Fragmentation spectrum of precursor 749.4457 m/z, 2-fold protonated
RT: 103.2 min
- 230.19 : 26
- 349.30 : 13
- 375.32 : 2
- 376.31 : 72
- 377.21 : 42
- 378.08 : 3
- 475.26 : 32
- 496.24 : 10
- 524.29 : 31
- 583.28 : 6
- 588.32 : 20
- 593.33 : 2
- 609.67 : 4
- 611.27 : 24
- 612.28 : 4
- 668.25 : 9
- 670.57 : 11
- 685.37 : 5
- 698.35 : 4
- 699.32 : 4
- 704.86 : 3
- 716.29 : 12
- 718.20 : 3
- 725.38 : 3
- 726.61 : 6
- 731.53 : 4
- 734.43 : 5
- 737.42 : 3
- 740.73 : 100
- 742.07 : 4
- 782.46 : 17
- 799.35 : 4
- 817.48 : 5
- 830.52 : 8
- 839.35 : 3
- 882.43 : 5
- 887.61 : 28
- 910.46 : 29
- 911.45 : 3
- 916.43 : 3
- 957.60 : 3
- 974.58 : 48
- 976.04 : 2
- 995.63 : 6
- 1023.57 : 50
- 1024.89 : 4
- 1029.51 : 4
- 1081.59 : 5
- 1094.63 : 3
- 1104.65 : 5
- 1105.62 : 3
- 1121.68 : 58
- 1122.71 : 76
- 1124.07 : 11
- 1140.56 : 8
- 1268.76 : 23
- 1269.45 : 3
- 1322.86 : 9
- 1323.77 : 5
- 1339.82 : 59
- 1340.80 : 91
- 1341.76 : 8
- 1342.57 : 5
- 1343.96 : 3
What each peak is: 349.30 = a1+; 376.31 = y1+; 475.26 = y2+; 496.24 = a2+; 524.29 = b2+; 583.28 = a3+; 588.32 = y3+; 593.33 = b3-H2O+; 611.27 = b3+; 612.28 = b3+ 13C; 668.25 = b4+; 716.29 = y4+; 740.73 = parent-H2O++; 782.46 = b5+; 830.52 = y5+; 882.43 = a6+; 887.61 = y6+; 910.46 = b6+; 911.45 = b6+ 13C; 957.60 = y7-NH3+; 974.58 = y7+; 995.63 = a7+; 1023.57 = b7+; 1094.63 = a8+; 1121.68 = y8+; 1122.71 = b8+
Top hit: [+229.1629]-FFSGNQLVK[+229.1629]
Estimated confidence: 99%
Mods: a TMT 6/10/11-plex tag on the N-terminus and a TMT 6/10/11-plex tag on K9; Chemical formula: C65[13C]8H114N14[15N]2O17; Monoisotopic mass: 1496.8757 Da; Error: +0.8 ppm; Intensity explained: 63%; Taxon: Paratrimastix pyriformis; Precursor neutral mass: 1496.877 Da

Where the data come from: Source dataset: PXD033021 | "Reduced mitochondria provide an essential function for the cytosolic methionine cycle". Sample species: Paratrimastix pyriformis. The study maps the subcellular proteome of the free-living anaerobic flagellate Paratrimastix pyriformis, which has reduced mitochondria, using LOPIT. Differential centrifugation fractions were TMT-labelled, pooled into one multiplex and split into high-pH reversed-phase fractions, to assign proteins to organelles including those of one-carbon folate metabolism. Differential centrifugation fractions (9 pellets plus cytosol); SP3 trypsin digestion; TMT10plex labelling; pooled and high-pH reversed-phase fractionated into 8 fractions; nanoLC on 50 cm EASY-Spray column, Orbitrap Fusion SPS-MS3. Sample conditions: material: cells; tmt channels: differential centrifugation subcellular fractions (LOPIT). The protease here was trypsin. Run on Orbitrap Fusion, fragmented with CID. Expect fragment mass errors of up to 0.5 m/z.